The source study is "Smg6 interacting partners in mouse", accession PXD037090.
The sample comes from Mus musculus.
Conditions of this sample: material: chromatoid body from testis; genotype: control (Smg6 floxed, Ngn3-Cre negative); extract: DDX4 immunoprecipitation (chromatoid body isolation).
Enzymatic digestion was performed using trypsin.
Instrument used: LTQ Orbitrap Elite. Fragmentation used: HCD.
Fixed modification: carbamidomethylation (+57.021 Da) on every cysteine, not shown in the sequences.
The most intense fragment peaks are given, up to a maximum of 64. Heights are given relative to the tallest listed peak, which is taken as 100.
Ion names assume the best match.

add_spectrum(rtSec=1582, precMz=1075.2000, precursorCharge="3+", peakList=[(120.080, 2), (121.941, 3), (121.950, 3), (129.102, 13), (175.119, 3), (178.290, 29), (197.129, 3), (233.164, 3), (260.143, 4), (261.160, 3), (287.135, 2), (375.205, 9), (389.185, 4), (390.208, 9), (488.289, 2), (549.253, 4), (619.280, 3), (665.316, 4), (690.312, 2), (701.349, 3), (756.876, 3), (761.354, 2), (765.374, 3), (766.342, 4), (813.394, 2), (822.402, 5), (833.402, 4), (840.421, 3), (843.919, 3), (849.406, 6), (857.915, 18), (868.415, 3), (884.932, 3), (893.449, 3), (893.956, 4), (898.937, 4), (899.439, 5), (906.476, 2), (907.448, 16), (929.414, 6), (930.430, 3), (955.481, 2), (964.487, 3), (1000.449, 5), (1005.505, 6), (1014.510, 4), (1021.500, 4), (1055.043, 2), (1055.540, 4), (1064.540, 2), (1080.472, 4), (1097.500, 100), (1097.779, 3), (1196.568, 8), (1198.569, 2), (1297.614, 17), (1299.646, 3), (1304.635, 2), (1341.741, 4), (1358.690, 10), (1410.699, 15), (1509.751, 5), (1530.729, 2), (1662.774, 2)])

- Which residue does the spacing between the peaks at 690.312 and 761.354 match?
  The difference is 71.042, which corresponds to alanine (A), residue mass 71.037.

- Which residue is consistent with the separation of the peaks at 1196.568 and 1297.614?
  The gap is 101.046, which matches threonine (T), residue mass 101.048.

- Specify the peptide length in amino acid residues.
  The peptide has 29 residues.

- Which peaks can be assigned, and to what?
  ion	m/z
Imm-F	120.080
y1	175.119
int(VP)	197.129
int(FL-CO)	233.164
b2	260.143
int(FL)	261.160
int(TNA)	287.135
b3	389.185
y3	390.208
y9++	549.253
y5	619.280
b12++	665.316
b6	690.312
b7	761.354
b14++	765.374
y6	766.342
b15-H2O++	813.394
b15++	822.402
b16-NH3++	849.406
b16++	857.915
b17-NH3++	898.937
b17-NH3++ iso1	899.439
b17++	907.448
y7	929.414
b18-NH3++	955.481
y8	1000.449
b19-H2O++	1005.505
b19++	1014.510
b9	1021.500
b20-H2O++	1055.043
b20-NH3++	1055.540
y19-H2O++	1064.540
y9-NH3	1080.472
y9	1097.500
y10	1196.568
y11	1297.614
y25-H2O++	1358.690
y12	1410.699

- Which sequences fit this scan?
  {"MKETAEAFLGHNVTNAVITVPAYFNDSQR": "99%"}

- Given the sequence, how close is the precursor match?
  Theoretical m/z 1075.1995; mass error +0.4 ppm.

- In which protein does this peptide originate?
  Heat shock 70 kDa protein 1-like (Hspa1l, P16627), residues 129 to 157 (not unique: other genes encoding it, 2).